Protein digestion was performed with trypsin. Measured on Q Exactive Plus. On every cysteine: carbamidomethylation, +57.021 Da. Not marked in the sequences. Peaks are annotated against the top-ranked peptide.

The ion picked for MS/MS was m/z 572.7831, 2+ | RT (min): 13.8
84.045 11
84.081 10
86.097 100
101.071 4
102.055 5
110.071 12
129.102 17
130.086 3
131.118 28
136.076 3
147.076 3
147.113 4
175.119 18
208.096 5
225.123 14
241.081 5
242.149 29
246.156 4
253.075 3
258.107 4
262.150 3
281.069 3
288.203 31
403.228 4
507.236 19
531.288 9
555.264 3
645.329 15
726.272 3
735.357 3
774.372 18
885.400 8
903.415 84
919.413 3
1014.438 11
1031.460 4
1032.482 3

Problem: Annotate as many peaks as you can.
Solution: 175.119 (y1), 288.203 (y2), 403.228 (y3), 531.288 (y4), 645.329 (y5), 774.372 (y6), 903.415 (y7), 242.149 (b2), 885.400 (y7-H2O), 1014.438 (y8-NH3), 507.236 (y8-H2O++), 225.123 (b2-NH3), 258.107 (int(QE)), 84.045 (E-H2O immonium), 86.097 (L/I immonium), 101.071 (Q immonium), 102.055 (E immonium)

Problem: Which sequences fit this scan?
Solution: IQEENQDLR
Probability: 0.99

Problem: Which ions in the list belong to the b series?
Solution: b2.

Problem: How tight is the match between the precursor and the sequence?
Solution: Compared with the calculated m/z (572.7833), the error amounts to -0.3 ppm.

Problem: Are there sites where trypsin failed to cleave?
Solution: Zero missed sites.

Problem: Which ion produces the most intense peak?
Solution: Ion L/I immonium is the peak at m/z 86.097: the immonium ion of leucine or isoleucine.